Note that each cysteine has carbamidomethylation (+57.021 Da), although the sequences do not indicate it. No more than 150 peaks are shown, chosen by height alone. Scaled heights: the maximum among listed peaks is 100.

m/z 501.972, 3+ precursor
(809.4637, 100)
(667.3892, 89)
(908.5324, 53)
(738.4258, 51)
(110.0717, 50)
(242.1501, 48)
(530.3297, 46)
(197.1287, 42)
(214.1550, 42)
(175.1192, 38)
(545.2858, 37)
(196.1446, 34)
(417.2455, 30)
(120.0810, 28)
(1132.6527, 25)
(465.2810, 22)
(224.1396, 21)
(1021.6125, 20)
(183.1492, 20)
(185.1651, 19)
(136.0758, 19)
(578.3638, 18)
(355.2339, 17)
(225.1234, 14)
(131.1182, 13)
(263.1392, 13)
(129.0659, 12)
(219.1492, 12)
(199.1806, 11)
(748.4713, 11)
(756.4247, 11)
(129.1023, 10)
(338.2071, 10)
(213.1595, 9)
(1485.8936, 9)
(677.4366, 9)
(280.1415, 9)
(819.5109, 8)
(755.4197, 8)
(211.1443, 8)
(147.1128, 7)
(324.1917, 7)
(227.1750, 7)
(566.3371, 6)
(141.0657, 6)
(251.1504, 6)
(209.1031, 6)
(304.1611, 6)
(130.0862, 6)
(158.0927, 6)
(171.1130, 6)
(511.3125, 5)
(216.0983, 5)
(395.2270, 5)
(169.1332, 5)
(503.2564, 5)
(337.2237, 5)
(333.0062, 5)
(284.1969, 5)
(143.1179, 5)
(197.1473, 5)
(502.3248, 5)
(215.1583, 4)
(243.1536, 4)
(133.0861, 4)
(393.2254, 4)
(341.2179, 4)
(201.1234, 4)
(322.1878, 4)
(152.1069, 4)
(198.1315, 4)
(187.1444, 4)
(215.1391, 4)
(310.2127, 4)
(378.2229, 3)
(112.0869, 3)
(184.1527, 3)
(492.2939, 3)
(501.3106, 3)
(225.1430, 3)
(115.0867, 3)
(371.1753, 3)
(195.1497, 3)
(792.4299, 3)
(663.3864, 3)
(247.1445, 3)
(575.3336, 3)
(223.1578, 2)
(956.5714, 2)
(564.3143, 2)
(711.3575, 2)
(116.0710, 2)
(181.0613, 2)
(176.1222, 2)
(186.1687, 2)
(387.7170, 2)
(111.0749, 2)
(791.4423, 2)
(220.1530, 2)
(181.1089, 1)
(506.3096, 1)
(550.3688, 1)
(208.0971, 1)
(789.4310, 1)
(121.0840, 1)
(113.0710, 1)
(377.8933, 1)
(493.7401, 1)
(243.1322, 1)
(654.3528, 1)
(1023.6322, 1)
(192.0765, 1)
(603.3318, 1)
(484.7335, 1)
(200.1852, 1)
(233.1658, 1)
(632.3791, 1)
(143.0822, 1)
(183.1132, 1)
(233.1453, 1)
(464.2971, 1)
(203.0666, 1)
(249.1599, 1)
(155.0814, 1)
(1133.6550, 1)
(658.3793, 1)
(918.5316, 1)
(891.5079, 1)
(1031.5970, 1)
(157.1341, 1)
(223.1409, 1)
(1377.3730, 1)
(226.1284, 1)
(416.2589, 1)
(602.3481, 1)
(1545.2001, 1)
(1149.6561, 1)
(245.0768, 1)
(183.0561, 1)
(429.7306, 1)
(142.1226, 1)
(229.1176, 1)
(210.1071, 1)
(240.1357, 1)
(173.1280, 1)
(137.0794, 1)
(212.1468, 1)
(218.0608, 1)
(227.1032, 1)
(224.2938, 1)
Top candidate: QLLQLVAAHLLER 99%
Formula: C68H118N20O18 | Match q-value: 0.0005 | Observed mass: 1502.894 Da | Residues the ladder does not order: Q1-L2
Labelled peaks:
  110.0717 imm H
  111.0749 imm H iso1
  112.0869 imm R-NH3
  115.0867 int AA-CO
  143.0822 int AA
  143.1179 int VA-CO
  158.0927 y1-NH3
  171.1130 int VA
  175.1192 y1
  176.1222 y1 iso1
  181.1089 int AH-CO
  185.1651 int LV-CO
  186.1687 int LV-CO iso1
  199.1806 int LL-CO
  200.1852 int LL-CO iso1
  209.1031 int AH
  210.1071 int AH iso1
  213.1595 int LV
  214.1550 a2
  215.1391 int LE-CO
  215.1583 a2 iso1
  224.1396 b2-H2O
  225.1234 b2-NH3
  225.1430 b2-H2O iso1
  226.1284 b2-NH3 iso1
  227.1750 int LL
  242.1501 b2
  243.1322 int LE
  243.1536 b2 iso1
  251.1504 int HL
  280.1415 int AAH
  284.1969 int LVA
  304.1611 y2
  322.1878 int AHL
  337.2237 b3-H2O
  338.2071 b3-NH3
  341.2179 int QLV
  355.2339 b3
  393.2254 int AAHL
  417.2455 y3
  465.2810 b4-H2O
  511.3125 y9++
  530.3297 y4
  566.3371 y10-H2O++
  578.3638 b5-H2O
  667.3892 y5
  677.4366 b6-H2O
  738.4258 y6
  748.4713 b7-H2O
  792.4299 y7-NH3
  809.4637 y7
  819.5109 b8-H2O
  891.5079 y8-NH3
  908.5324 y8
  956.5714 b9-H2O
  1021.6125 y9
  1132.6527 y10-NH3
  1133.6550 y10-NH3 iso1

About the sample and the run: Species in the dataset: Spodoptera frugiperda and Trichoplusia ni. Recorded for this sample: strain: Sf21; material: cells; extract: tryptic peptides, high pH reversed-phase prefractionated; method: MaxQuant Andromeda peak list, HCD FTMS. Proteolytic enzyme: trypsin. The peak lists were processed by MaxQuant, which moves fragments of known charge to their 1+ m/z.